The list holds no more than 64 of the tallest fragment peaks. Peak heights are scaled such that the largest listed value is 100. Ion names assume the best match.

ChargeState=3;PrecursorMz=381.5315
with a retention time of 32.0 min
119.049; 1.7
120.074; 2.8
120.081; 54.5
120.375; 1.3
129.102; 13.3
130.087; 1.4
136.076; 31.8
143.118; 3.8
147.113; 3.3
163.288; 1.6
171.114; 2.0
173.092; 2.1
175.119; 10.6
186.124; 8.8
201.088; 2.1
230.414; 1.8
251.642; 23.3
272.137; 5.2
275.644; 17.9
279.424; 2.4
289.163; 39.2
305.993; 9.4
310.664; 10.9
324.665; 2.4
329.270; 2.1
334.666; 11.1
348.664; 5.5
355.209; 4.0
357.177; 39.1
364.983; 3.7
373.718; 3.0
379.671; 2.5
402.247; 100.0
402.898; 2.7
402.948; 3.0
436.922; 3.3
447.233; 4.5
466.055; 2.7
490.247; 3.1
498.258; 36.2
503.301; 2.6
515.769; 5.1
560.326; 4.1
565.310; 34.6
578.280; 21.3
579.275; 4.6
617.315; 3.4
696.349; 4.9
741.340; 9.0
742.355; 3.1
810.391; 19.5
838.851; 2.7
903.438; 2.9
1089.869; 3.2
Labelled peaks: 175.119 y1 +R; 289.163 y2 +N; 402.247 y3 +I; 565.310 y4 +Y; 696.349 y5 +M; 810.391 y6 +N; 498.258 y8^2 +GK; 447.233 b4; 578.280 b5 +M; 741.340 b6 +Y; 272.137 y2-NH3; 186.124 GK internal; 120.081 imm. F; 136.076 imm. Y
Best match: FGKNMYINR - 99%
Modifications: none; Elemental formula: C51H79N15O13S; Precursor mass error: +2.1 ppm; Cleavages seen: 7 of 8; Organism: Homo sapiens; Precursor neutral mass: 1141.573 Da; Stretches of unproven order: G2-K3

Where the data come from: Organism(s): Homo sapiens. The peptides come from proteins digested with trypsin. For these spectra the fragmentation method was HCD.